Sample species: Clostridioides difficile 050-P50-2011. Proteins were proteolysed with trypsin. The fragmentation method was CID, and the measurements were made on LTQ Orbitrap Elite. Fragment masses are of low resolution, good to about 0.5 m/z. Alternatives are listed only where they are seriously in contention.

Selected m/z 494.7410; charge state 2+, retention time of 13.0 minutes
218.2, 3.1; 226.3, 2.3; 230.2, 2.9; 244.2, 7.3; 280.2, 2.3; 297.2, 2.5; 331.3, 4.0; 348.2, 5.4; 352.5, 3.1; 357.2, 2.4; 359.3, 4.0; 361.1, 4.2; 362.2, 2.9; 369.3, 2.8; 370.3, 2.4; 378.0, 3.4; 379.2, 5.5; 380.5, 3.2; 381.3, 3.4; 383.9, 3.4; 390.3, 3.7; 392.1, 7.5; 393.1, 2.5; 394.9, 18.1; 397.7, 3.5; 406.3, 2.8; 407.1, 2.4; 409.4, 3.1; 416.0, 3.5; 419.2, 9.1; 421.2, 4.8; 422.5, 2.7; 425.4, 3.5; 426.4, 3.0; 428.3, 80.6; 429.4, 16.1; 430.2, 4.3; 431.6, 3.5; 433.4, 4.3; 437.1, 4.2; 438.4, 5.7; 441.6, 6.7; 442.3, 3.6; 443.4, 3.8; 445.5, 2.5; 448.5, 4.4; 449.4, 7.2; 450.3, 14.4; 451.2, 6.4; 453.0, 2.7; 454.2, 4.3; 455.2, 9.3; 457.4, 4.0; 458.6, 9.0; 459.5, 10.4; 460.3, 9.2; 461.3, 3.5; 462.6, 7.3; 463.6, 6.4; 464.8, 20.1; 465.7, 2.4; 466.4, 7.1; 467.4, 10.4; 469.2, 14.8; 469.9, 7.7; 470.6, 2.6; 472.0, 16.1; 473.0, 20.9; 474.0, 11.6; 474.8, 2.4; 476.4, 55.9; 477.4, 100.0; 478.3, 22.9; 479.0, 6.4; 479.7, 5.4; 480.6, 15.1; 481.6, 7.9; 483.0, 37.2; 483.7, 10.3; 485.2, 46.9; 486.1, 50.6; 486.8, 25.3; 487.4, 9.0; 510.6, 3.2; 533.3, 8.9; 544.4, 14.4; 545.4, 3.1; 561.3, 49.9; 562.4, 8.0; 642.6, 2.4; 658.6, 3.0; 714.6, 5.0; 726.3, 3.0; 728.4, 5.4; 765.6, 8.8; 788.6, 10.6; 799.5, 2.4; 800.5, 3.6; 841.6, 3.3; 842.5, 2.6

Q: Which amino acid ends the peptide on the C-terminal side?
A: Lysine, i.e. K.

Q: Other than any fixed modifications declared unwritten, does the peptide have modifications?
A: Yes. Modification entry: oxidation on M3.

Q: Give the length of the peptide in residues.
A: 9 residues in total.

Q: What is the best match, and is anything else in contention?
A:
#1 AEM[+15.9949]NVPPSK, fairly high, 95%

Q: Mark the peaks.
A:
| m/z | ion |
|---|---|
| 331.3 | y3 |
| 348.2 | b3 |
| 394.9 | y7++ |
| 428.3 | y4 |
| 429.4 | y4 M+1 |
| 459.5 | y8++ |
| 486.1 | p-H2O++ |
| 533.3 | a5 |
| 544.4 | b5-NH3 |
| 545.4 | b5-NH3 M+1 |
| 561.3 | b5 |
| 562.4 | b5 M+1 |
| 788.6 | y7 |

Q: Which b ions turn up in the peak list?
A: b3 and b5.

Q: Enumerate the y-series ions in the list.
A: y3, y4, y7 and y8.

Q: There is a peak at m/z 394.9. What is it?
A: The ion y7++ accounts for m/z 394.9: the last 7 residues (MNVPPSK), charge 2+.